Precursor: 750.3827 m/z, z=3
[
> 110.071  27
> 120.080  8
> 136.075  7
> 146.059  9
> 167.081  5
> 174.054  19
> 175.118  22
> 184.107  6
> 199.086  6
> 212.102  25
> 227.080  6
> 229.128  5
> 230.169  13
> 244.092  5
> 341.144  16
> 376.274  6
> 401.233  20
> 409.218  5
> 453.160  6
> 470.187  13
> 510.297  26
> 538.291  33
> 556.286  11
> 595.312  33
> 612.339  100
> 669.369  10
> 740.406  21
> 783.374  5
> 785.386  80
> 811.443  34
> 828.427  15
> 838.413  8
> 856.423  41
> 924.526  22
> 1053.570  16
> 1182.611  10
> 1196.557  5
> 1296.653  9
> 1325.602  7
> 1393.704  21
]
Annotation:
- y1, 175.12
- y3, 409.22
- y4, 556.29
- y5, 669.37
- y6, 740.41
- y7, 811.44
- y8, 924.53
- y9, 1053.57
- y10, 1182.61
- y11, 1296.65
- y12, 1393.70
- b2, 401.23
- b3, 538.29
- b4, 595.31
- b5, 785.39
- b6, 856.42
- b9, 1196.56
- b10, 1325.60
- y2-17, 229.13
- b6-18, 838.41
- a3, 510.30
- a6, 828.43
- internal PN-28, 184.11
- internal PN, 212.10
- internal NE, 244.09
- internal PNE, 341.14
- internal PNEE, 470.19
- immonium H, 110.07
- immonium F, 120.08
- immonium Y, 136.08
- intact tag, 230.17
Call: [TMT6plex]-GNHGW[Trp->Kynurenin]APNEELAALFYAR [90%]
Formula: C99[13C]4H150N27[15N]O29 | Calculated mass: 2248.1228 Da | Precursor error: +1.5 ppm | Matched intensity: 78% | Bond coverage: 15 of 17 | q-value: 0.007 | Measured neutral mass: 2248.126 Da | Residues whose order the peaks leave open: G1-N2, Y16-A17

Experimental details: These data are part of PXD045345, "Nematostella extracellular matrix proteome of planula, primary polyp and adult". Species: Nematostella vectensis. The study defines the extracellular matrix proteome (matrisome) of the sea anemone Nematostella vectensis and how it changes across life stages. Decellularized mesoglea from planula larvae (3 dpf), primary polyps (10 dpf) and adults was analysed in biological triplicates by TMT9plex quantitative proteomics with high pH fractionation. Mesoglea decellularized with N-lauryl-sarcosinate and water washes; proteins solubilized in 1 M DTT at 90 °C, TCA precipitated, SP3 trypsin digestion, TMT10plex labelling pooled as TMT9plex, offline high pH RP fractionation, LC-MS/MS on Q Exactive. Conditions of this sample: material: decellularized mesoglea (extracellular matrix). Enzymatic digestion was performed using trypsin. These spectra were measured on Q Exactive.